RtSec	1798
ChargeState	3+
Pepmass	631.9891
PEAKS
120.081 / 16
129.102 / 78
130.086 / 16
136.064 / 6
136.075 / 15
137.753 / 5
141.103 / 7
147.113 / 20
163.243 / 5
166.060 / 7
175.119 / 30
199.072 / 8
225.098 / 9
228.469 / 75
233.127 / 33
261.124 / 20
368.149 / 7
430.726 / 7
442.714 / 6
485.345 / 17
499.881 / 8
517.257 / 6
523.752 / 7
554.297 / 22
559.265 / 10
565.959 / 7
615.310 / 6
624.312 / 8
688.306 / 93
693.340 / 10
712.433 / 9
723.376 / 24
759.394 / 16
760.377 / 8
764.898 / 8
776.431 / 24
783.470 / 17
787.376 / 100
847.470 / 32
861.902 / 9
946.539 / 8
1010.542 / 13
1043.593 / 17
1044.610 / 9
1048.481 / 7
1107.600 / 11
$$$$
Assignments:
- y1, 147.113
- y4, 485.345
- y7, 776.431
- y8, 847.470
- y9, 1010.542
- y10(2+), 554.297
- b5, 559.265
- b6, 688.306
- b7, 787.376
- b8(2+), 442.714
- y1-H2O, 129.102
- y1-NH3, 130.086
- y7-CH4SO, 712.433
- y8-CH4SO, 783.470
- y9-CH4SO, 946.539
- y10-CH4SO, 1043.593
- b6-CH4SO, 624.312
- b7-CH4SO, 723.376
- int. PY-CO, 233.127
- int. PY, 261.124
- immonium Y, 136.075
Rank 1: RPM[+15.9949]ASEVPYASGM[+15.9949]PIKK
Estimated probability: 99%
Alternatives: none close
Explained intensity: 66%; Precursor neutral mass: 1892.945 Da

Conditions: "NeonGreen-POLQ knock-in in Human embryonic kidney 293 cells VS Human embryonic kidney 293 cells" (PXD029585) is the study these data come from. Sample species: Homo sapiens. Sample details: strain: HEK-293T; material: nuclear extract; extract: mNeonGreen-Trap immunoprecipitation. Proteins were subjected to digestion with trypsin. Instrument: Orbitrap Exploris 480; fragmentation: HCD.